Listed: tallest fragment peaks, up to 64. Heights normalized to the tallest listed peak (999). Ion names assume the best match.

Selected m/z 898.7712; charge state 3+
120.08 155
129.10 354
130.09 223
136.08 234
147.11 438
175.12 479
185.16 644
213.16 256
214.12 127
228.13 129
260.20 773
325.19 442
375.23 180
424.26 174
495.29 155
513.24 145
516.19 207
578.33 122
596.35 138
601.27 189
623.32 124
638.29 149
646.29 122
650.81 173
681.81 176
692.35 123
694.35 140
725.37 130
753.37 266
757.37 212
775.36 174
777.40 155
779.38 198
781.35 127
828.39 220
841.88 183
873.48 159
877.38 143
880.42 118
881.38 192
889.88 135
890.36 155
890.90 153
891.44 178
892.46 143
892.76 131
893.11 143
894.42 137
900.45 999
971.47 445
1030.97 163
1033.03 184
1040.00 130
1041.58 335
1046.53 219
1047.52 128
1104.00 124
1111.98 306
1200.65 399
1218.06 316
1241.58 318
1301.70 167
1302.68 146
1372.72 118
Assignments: no ion series assigned
Candidates, best first: unknown

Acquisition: The analysed material came from Homo sapiens. The sample: strain: HBMEC (human brain microvascular endothelial cells). enzyme=trypsin. Instrument: Q Exactive HF; fragmentation: HCD.